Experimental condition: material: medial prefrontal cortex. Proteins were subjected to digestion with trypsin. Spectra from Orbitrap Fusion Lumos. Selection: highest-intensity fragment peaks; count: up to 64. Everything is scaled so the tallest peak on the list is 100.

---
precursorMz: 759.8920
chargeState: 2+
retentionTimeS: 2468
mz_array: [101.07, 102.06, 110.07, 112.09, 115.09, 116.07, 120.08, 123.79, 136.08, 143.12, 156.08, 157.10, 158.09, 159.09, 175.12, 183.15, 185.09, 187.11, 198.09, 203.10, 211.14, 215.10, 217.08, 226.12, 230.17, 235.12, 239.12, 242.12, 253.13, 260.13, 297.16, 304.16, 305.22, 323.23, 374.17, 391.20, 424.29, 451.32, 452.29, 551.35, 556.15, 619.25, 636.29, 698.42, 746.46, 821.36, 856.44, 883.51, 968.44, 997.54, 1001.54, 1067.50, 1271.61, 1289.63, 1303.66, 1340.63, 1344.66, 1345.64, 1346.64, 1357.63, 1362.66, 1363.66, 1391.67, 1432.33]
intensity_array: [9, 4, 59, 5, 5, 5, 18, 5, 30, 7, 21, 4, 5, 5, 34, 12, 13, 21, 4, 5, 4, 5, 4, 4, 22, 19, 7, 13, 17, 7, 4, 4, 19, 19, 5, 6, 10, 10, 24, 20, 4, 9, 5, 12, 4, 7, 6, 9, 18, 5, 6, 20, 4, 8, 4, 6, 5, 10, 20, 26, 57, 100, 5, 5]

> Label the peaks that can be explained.
imm Q 101.07; imm E 102.06; imm R-NH3 112.09; imm F 120.08; y1-NH3 158.09; y1 175.12; y2 304.16; cleaved tag 305.22; y3-NH3 374.17; y3 391.20; a1 424.29; b1 452.29; b2 551.35; y5-NH3 619.25; y5 636.29; b3 698.42; y7 821.36; b5 883.51; y8 968.44; b6 997.54; y9 1067.50; b9 1344.66

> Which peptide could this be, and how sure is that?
{"(tmtpro)-FVFGQNMSER": 0.99}